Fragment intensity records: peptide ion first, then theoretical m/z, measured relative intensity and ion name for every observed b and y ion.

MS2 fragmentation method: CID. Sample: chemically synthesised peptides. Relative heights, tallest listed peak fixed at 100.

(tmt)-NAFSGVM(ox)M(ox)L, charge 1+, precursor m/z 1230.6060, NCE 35
344.213 2 b1
415.250 11 b2
426.173 2 y3
562.319 35 b3
649.351 32 b4
669.295 3 y6
706.372 24 b5
805.441 100 b6
816.363 5 y7
887.400 6 y8
952.476 38 b7
1099.511 31 b8

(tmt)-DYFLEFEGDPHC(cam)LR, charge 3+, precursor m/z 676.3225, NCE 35
288.203 5 y2
293.150 14 y4(2+)
341.676 79 y5(2+)
345.197 27 b1
399.190 2 y6(2+)
427.701 10 y7(2+)
448.234 27 y3
492.222 4 y8(2+)
508.260 8 b2
565.756 32 y9(2+)
585.293 22 y4
630.277 7 y10(2+)
655.329 73 b3
682.345 69 y5
686.819 1 y11(2+)
760.354 1 y12(2+)
768.413 37 b4
790.367 16 b11(2+)
797.372 11 y6
841.885 7 y13(2+)
854.394 48 y7
870.382 11 b12(2+)
897.456 100 b5
926.924 17 b13(2+)
983.436 18 y8
1044.524 16 b6
1130.505 10 y9
1173.567 9 b7
1230.588 3 b8
1259.547 3 y10
1345.615 33 b9

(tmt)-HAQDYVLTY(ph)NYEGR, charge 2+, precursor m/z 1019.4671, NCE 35
361.183 1 y3
367.229 14 b1
438.266 11 b2
524.246 4 y4
548.229 1 y8(2+)
566.325 12 b3
579.311 2 b8(2+)
638.289 7 y5
679.295 1 y10(2+)
681.352 100 b4
700.826 3 b9(2+)
736.808 1 y11(2+)
757.848 3 b10(2+)
800.838 3 y12(2+)
836.356 2 y13(2+)
839.379 2 b11(2+)
844.415 27 b5
881.319 12 y6
903.901 6 b12(2+)
932.411 6 b13(2+)
943.484 52 b6
982.367 28 y7
1056.568 22 b7
1095.451 38 y8
1157.615 9 b8
1194.519 16 y9
1357.582 85 y10
1400.645 4 b9
1472.609 11 y11
1514.688 4 b10
1671.705 22 y13
1677.751 4 b11
1806.794 9 b12
1863.815 5 b13

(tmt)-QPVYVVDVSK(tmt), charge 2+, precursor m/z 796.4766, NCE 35
358.229 41 b1
376.276 23 y1
455.282 3 b2
463.308 10 y2
554.350 8 b3
562.376 48 y3
617.866 3 y9(2+)
677.403 15 y4
717.413 24 b4
776.472 19 y5
816.482 11 b5
875.540 12 y6
915.550 13 b6
1030.577 41 b7
1038.603 17 y7
1129.646 8 b8
1137.672 4 y8
1216.677 8 b9
1234.724 100 y9

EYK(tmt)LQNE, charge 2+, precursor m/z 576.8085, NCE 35
262.103 59 y2
293.113 5 b2
382.231 5 b4(2+)
390.162 19 y3
430.756 10 y5(2+)
446.260 24 b5(2+)
503.246 78 y4
512.287 20 y6(2+)
650.371 37 b3
763.455 32 b4
860.504 22 y5
891.514 100 b5
1005.557 2 b6
1023.567 2 y6

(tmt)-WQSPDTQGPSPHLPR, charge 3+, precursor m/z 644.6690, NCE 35
261.661 6 y4(2+)
272.172 40 y2
310.187 29 y5(2+)
353.703 2 y6(2+)
385.256 26 y3
402.230 20 y7(2+)
416.250 7 b1
430.741 47 y8(2+)
494.770 4 y9(2+)
522.315 13 y4
544.308 27 b2
545.294 59 y10(2+)
602.807 13 y11(2+)
619.367 47 y5
631.340 97 b3
651.333 3 y12(2+)
694.849 5 y13(2+)
706.399 14 y6
728.393 5 b4
758.879 3 y14(2+)
774.376 82 b12(2+)
803.452 68 y7
830.918 100 b13(2+)
843.420 74 b5
860.474 72 y8
879.444 7 b14(2+)
944.468 14 b6
988.532 5 y9
1072.526 20 b7
1089.580 1 y10
1129.548 16 b8
1313.632 5 b10

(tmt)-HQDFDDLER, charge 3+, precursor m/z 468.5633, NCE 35
175.119 7 y1
184.118 3 b1(2+)
248.147 17 b2(2+)
304.162 9 y2
305.661 100 b3(2+)
367.229 49 b1
379.195 29 b4(2+)
397.688 7 y6(2+)
417.246 20 y3
436.709 45 b5(2+)
494.222 34 b6(2+)
495.288 5 b2
519.230 14 y8(2+)
532.273 27 y4
550.764 9 b7(2+)
610.315 12 b3
615.285 6 b8(2+)
647.299 48 y5
794.368 24 y6
909.395 8 y7